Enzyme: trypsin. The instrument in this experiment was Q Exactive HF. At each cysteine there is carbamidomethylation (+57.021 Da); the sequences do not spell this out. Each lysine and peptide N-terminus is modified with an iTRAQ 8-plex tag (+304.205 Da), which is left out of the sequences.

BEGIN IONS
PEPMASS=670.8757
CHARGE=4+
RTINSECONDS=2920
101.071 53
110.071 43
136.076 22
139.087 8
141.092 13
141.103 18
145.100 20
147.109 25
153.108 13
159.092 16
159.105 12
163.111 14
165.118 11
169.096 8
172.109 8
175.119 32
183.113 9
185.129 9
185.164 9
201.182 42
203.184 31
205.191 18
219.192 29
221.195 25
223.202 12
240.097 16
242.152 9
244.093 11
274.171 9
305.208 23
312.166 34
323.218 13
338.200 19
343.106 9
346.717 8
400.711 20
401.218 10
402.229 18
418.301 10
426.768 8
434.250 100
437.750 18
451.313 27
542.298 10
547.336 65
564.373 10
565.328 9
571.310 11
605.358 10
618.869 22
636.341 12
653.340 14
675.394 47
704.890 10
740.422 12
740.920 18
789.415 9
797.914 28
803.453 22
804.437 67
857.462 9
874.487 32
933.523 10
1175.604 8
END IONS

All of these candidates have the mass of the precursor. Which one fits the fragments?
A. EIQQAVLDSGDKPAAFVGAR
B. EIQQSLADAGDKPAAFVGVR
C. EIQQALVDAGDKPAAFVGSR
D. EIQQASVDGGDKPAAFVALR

C, namely EIQQALVDAGDKPAAFVGSR. Matches among the b and y ions: 8 for A, 5 for B, 12 for C and 7 for D.

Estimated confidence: almost certain, 99%
Marked peaks:
ion	m/z
b1	434.250
y8	804.437
b2	547.336
immonium Q	101.071
b3	675.394
b5	874.487
y1	175.119
y13++	797.914
intact tag	305.208
b4	803.453
y9++	618.869
y12++ 13C	740.920
y6	636.341
y12++	740.422
int. DAG	244.093
y4-NH3	401.218
y11++	704.890
b5-NH3	857.462
y13-NH3++	789.415